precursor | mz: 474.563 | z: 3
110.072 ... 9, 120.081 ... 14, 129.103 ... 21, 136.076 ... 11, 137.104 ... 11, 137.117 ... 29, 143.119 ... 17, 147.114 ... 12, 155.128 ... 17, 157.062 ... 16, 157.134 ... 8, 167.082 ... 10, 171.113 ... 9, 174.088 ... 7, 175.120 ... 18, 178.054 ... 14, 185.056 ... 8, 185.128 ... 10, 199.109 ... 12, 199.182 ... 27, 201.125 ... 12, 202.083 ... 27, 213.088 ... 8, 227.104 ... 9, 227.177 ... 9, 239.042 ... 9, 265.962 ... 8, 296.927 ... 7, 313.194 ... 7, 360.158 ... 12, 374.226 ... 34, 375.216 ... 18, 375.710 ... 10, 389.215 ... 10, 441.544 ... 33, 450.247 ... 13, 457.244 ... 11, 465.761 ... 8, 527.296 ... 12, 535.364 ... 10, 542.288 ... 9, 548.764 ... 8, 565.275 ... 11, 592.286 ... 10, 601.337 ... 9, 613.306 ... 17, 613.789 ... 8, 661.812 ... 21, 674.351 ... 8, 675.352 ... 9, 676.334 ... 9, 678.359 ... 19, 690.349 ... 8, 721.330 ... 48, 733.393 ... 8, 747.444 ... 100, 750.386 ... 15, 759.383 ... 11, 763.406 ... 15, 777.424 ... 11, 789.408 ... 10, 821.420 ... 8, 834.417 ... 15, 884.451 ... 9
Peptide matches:
* VPENTMHAMQQK[Label:13C(6)15N(2)] 0.75
Assigned peaks:
imm(H)	110.072
y1-18	137.117
y1	155.128
y11^3	441.544
y4	542.288
y9^2	548.764
y11^2	661.812
y6	750.386

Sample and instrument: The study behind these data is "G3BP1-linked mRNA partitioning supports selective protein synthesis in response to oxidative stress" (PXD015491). The sample comes from Homo sapiens. Sample conditions: strain: PC-3; material: cells; extract: streptavidin pull-down of APEX-biotinylated proteins; silac mix: light empty-vector APEX control and heavy APEX-G3BP1. Proteins were proteolysed with trypsin. The spectra come from Orbitrap Fusion Lumos, and fragmentation was by HCD.